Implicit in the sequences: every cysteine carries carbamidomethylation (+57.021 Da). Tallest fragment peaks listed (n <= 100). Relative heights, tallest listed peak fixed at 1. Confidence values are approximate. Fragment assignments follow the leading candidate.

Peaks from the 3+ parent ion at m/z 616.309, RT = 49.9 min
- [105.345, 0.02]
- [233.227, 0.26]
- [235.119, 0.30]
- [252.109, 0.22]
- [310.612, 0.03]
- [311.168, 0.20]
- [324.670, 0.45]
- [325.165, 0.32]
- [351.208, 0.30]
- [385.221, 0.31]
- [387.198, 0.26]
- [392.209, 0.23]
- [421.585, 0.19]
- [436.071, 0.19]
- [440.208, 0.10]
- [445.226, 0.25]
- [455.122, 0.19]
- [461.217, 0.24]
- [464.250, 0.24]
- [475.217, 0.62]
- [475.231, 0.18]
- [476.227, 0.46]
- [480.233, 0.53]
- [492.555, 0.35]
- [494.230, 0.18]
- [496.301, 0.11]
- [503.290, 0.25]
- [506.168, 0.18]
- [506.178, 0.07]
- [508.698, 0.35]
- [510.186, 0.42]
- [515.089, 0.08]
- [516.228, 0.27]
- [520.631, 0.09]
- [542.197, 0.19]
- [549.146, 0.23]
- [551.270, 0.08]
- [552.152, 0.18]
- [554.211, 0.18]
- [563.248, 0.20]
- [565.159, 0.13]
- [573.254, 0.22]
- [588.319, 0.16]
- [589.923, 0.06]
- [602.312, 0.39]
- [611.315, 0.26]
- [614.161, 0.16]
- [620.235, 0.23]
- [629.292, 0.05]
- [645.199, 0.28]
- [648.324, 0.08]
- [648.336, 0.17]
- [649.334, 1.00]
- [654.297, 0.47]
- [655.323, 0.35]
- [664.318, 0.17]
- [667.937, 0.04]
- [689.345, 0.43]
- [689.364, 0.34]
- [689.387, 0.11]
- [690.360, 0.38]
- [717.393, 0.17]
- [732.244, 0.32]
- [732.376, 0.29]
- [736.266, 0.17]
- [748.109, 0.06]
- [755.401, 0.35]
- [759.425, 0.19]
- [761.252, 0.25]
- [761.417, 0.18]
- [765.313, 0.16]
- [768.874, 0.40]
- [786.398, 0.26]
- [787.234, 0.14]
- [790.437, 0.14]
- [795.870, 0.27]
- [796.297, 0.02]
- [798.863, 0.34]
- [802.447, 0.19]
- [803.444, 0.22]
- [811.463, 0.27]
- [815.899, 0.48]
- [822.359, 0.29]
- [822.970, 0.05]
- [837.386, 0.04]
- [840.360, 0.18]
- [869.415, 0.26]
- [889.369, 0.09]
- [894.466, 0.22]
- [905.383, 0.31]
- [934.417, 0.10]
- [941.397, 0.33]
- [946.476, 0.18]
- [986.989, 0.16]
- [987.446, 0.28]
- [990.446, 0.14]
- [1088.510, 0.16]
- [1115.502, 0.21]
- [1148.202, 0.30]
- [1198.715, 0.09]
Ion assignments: {"324.670": "y6²⁺", "464.250": "y4", "494.230": "b9²⁺", "551.270": "y5", "648.336": "y6", "654.297": "b6", "690.360": "y13²⁺", "761.417": "y7", "822.359": "b8-H2O", "840.360": "b8", "987.446": "b9"}
Likeliest peptide: CHGLSVEGFVLPSSTTR
Chance of being right: 90%
Molecular formula: C79H127N23O26S
Calculated monoisotopic mass: 1845.9043 Da
Backbone bonds with an ion: 8 of 16
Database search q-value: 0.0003
Protein match: Phosphorylase b kinase regulatory subunit alpha, skeletal muscle isoform (PHKA1, P46020)
Residues whose order the peaks leave open: C1-L4, S5-V6, E7-G8, S14-R17

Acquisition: Source species: Homo sapiens. Sample conditions: strain: FreeStyle 293-F; material: cells; treatment: vehicle (DMSO); time: 10 min. Digested with trypsin.